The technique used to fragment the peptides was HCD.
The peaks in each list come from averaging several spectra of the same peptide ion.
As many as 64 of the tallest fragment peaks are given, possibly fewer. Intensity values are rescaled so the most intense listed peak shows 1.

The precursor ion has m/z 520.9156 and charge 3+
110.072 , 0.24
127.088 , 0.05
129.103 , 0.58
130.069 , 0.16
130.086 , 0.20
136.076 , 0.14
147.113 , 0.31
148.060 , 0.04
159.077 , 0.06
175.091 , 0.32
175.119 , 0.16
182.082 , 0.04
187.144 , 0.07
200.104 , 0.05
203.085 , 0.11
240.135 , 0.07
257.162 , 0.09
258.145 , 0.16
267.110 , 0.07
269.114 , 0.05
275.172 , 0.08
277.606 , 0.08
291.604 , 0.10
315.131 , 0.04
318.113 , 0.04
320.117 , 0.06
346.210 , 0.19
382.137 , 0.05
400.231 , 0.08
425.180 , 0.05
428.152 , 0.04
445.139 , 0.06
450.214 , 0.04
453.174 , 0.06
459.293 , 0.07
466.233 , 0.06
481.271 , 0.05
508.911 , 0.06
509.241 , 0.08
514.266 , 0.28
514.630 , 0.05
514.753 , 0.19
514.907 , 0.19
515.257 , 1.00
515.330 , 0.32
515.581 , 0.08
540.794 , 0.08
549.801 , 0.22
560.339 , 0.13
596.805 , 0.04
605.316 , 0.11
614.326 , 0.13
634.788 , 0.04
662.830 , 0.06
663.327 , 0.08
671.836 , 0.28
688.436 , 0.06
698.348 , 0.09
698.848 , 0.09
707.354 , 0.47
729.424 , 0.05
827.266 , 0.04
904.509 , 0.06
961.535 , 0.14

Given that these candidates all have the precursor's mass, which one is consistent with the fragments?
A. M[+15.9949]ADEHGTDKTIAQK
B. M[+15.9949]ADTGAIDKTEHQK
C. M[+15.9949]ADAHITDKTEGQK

Option A, M[+15.9949]ADEHGTDKTIAQK.

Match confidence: 0.99
Fragment annotation:
| m/z | ion |
|---|---|
| 147.113 | y1 |
| 275.172 | y2 |
| 346.210 | y3 |
| 459.293 | y4 |
| 560.339 | y5 |
| 688.436 | y6 |
| 904.509 | y8 |
| 961.535 | y9 |
| 481.271 | y9++ |
| 549.801 | y10++ |
| 614.326 | y11++ |
| 671.836 | y12++ |
| 707.354 | y13++ |
| 129.103 | y1-H2O |
| 130.086 | y1-NH3 |
| 257.162 | y2-H2O |
| 258.145 | y2-NH3 |
| 540.794 | y10-H2O++ |
| 605.316 | y11-H2O++ |
| 662.830 | y12-H2O++ |
| 663.327 | y12-NH3++ |
| 698.348 | y13-H2O++ |
| 698.848 | y13-NH3++ |
| 445.139 | b4-H2O |
| 291.604 | b5-H2O++ |
| 320.117 | b6-H2O++ |
| 428.152 | b8-H2O++ |
| 634.788 | b12-H2O++ |
| 159.077 | int(GT) |
| 200.104 | int(AQ) |
| 267.110 | int(EH) |
| 382.137 | int(DEH) |
| 425.180 | int(EHGT) |
| 453.174 | int(ADEH) |
| 110.072 | imm. H |